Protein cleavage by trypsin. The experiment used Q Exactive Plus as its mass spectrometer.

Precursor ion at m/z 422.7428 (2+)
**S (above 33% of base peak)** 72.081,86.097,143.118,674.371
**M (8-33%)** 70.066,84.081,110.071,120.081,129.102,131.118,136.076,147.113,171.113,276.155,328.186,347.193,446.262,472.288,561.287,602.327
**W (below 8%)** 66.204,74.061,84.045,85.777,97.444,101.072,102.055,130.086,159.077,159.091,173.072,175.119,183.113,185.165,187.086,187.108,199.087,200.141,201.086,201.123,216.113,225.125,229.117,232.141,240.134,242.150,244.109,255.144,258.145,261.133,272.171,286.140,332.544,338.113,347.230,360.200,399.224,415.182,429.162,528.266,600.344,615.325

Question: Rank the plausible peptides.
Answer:
  AVLDVAEK	99%

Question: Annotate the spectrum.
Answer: 143.118 = a2, 86.097 = imm L/I, 72.081 = imm V, 674.371 = y6, 171.113 = b2, 129.102 = y1-H2O, 561.287 = y5, 446.262 = y4, 84.081 = imm K-NH3, 147.113 = y1, 347.193 = y3, 276.155 = y2, 328.186 = int(VLD), 130.086 = y1-NH3, 258.145 = y2-H2O, 84.045 = imm E-H2O, 286.140 = int(DVA), 201.123 = int(LD-CO), 399.224 = b4, 201.086 = int(AE), 415.182 = int(DVAE), 102.055 = imm E, 229.117 = int(LD)

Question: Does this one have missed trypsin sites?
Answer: Missed cleavages: none.

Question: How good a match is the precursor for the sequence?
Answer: The m/z should be 422.7424 in theory, so the error is +1.0 ppm.

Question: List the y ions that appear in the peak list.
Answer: y1, y2, y3, y4, y5 and y6.

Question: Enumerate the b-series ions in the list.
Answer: b2 and b4.